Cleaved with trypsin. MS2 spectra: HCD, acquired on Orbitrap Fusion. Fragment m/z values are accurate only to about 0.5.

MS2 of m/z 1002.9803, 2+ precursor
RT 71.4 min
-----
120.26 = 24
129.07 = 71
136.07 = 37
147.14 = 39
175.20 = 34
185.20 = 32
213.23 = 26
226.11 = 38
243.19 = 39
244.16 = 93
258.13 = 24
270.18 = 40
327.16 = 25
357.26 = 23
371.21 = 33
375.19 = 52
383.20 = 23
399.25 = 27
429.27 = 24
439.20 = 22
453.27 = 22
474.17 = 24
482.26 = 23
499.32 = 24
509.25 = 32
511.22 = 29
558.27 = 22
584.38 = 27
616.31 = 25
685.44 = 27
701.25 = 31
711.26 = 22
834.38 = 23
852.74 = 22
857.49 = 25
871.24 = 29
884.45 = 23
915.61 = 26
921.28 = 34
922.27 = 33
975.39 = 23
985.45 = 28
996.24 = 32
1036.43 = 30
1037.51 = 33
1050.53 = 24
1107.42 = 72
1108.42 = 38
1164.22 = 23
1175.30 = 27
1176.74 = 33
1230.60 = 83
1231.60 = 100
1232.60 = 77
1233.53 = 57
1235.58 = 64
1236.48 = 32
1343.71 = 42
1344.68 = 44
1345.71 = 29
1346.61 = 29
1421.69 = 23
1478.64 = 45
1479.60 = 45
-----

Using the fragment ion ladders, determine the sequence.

The precursor sits at m/z 1002.9803 with charge 2+, so the neutral mass is 2003.946 Da.

y ions, from the C-terminus, starting at water plus a proton (19.018):
y1 147.14: +128.12 = K/Q
y2 244.16: +97.02 = P
y3 375.19: +131.03 = M
y4 474.17: +98.98 = V
y 834.38: +360.21 = an unread stretch
y 921.28: +86.90 = S
y 1036.43: +115.15 = D
y 1107.42: +70.99 = A
y 1235.58: +128.16 = K/Q
y 1421.69: +186.11 = W
y 1478.64: +56.95 = G
From the final y ion to the full peptide (MH+): 526.31 = an unread stretch

b series, N-terminal residue first, counted from a proton (1.007):
b 270.18: +269.17 = possibly L/I + R (order not shown)
b 399.25: +129.07 = E
b 584.38: +185.13 = possibly A + N, or G + K/Q (order not shown)
b 1343.71: +759.33 = an unread stretch

Joining the ladders at b 399.25 and y 1478.64: 128.07 = K/Q
Joining the ladders at b 1343.71 and y 834.38: 172.13 = possibly A + T, or D + G (order not shown)
Joining the ladders at b 1343.71 and y 474.17: 188.08 = possibly G + M, or S + T (order not shown)

Combined: {269.17}E(K/Q)GW(K/Q)ADS{172.13}{188.08}VMP(K/Q). These steps give only the mass of each gap.

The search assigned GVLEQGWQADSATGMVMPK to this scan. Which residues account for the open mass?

269.17: GVL, 269.174 by calculation
172.13: AT, 172.085 by calculation
188.08: GM, 188.062 by calculation
Whole peptide: calculated 2003.944 Da, measured 2003.946.

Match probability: 99%
What each peak is: 129.07 a2, 147.14 y1, 226.11 y2-18, 244.16 y2, 270.18 b3, 357.26 y3-18, 371.21 a4, 375.19 y3, 399.25 b4, 474.17 y4, 499.32 a5, 509.25 b5-18, 584.38 b6, 711.26 y13(2+), 834.38 y8, 921.28 y9, 1036.43 y10, 1107.42 y11, 1108.42 y11 13C, 1235.58 y12, 1236.48 y12 13C, 1343.71 b13, 1421.69 y13, 1478.64 y14, 1479.60 y14 13C